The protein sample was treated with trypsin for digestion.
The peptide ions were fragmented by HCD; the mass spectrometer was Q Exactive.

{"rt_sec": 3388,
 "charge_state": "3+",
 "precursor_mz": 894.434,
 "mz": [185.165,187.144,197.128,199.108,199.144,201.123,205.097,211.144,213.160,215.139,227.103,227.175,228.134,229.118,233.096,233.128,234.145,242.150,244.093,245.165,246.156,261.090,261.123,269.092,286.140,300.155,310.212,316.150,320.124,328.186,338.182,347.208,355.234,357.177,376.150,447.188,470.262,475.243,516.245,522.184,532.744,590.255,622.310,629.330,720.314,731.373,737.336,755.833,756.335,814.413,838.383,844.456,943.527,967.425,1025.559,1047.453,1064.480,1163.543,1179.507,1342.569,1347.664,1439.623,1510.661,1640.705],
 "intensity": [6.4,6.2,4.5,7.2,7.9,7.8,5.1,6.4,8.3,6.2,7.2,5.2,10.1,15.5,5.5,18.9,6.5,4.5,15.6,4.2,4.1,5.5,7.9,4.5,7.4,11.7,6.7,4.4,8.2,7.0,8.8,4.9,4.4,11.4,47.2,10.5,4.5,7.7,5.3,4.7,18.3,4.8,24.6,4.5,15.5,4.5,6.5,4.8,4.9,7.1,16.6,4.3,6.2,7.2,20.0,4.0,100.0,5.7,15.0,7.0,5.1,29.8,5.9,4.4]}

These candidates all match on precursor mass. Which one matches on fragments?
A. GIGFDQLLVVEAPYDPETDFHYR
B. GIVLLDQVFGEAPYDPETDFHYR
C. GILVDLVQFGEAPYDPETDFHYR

The answer is A.

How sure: 0.99
Matched peaks: internal LV-CO at 185.165, internal PE-CO at 199.108, internal VV at 199.144, internal VE-CO at 201.123, internal GF at 205.097, internal LV at 213.160, internal PE at 227.103, internal LL at 227.175, b3 at 228.134, internal VE at 229.118, internal PY-CO at 233.128, internal QL at 242.150, internal DQ at 244.093, internal PY at 261.123, internal VEA at 300.155, internal GFD at 320.124, internal VVE at 328.186, y2 at 338.182, internal QLL at 355.234, internal DQL at 357.177, internal PYD at 376.150, internal APYD at 447.188, internal DQLL at 470.262, y3 at 475.243, y8²⁺ at 532.744, y9²⁺ at 590.255, y4 at 622.310, y11²⁺ at 720.314, b7 at 731.373, y5 at 737.336, y12²⁺ at 755.833, y12²⁺ iso1 at 756.335, y6 at 838.383, b8 at 844.456, b9 at 943.527, y7 at 967.425, b10-NH3 at 1025.559, y8-NH3 at 1047.453, y8 at 1064.480, y9 at 1179.507, y10 at 1342.569, y11 at 1439.623, y12 at 1510.661